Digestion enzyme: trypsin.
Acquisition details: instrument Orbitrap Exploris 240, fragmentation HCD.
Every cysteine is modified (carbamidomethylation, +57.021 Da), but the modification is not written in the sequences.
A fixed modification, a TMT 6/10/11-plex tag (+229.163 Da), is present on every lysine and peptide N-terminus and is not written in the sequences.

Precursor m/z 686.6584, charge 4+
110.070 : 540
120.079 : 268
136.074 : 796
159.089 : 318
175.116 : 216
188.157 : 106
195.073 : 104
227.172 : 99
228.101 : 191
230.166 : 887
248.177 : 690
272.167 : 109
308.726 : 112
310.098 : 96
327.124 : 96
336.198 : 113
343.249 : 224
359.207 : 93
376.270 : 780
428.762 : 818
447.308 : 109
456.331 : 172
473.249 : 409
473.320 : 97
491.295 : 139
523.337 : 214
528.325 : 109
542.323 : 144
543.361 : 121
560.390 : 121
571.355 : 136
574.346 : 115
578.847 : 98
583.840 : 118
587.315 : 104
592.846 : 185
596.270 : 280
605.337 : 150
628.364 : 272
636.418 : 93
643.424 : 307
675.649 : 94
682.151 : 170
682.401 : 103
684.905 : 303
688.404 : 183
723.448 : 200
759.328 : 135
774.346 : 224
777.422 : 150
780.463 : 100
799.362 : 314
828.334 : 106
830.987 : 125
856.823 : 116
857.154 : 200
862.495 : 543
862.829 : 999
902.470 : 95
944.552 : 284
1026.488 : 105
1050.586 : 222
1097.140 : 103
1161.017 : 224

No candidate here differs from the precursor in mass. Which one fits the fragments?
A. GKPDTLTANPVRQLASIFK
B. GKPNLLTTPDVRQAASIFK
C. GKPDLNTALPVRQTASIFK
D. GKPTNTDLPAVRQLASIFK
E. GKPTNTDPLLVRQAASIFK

C, namely GKPDLNTALPVRQTASIFK. Count of matched b and y ions: 7 for A, 6 for B, 15 for C, 5 for D and 5 for E.

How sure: 99%
Explained peaks: 120.079 (immonium F) | 230.166 (intact tag) | 376.270 (y1) | 428.762 (b4^2) | 523.337 (y2) | 542.323 (b6^2) | 574.346 (b12^3) | 583.840 (b7-H2O^2) | 592.846 (b7^2) | 628.364 (b8^2) | 636.418 (y3) | 682.151 (precursor-H2O^4) | 682.401 (precursor-NH3^4) | 684.905 (b9^2) | 688.404 (y10^2) | 723.448 (y4) | 780.463 (y12^2) | 830.987 (y13^2) | 944.552 (y15^2) | 1050.586 (y17^2)